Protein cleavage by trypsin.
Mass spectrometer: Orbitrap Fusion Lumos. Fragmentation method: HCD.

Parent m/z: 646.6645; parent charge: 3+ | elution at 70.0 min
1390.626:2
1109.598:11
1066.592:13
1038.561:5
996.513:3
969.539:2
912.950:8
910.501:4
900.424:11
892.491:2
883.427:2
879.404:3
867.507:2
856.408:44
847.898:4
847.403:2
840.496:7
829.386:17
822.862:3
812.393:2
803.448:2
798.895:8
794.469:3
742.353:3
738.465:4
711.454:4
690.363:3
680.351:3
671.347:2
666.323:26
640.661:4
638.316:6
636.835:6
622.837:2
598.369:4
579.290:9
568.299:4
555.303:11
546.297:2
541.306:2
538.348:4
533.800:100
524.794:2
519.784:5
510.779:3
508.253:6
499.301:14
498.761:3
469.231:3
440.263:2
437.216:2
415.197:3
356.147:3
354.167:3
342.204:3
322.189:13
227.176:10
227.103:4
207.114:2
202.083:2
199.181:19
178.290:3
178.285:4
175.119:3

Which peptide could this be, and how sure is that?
{"LLDIRDPSQAYSAADFR": "very high, 99%"}

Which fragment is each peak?
y1 175.119
a2 199.181
b2 227.176
y2 322.189
b3 342.204
y7++ 415.197
y3 437.216
y4 508.253
b9-H2O++ 510.779
b9++ 519.784
b10-H2O++ 546.297
b10++ 555.303
y5 579.290
b11++ 636.835
precursor-H2O+++ 640.661
y6 666.323
b12-H2O++ 671.347
b12++ 680.351
y13++ 742.353
y14++ 798.895
y7 829.386
y15-H2O++ 847.403
y15-NH3++ 847.898
y15++ 856.408
b8-H2O 892.491
y8 900.424
b8 910.501
y16++ 912.950
b9 1038.561
b10 1109.598

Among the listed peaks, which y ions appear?
y1, y2, y3, y4, y5, y6, y7, y8, y13, y14, y15 and y16.

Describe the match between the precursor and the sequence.
The expected m/z is 646.6620, making the error +3.8 ppm.

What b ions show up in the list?
b2, b3, b8, b9, b10, b11 and b12.

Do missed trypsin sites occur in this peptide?
Cleavage did not occur after R5; the total is 1.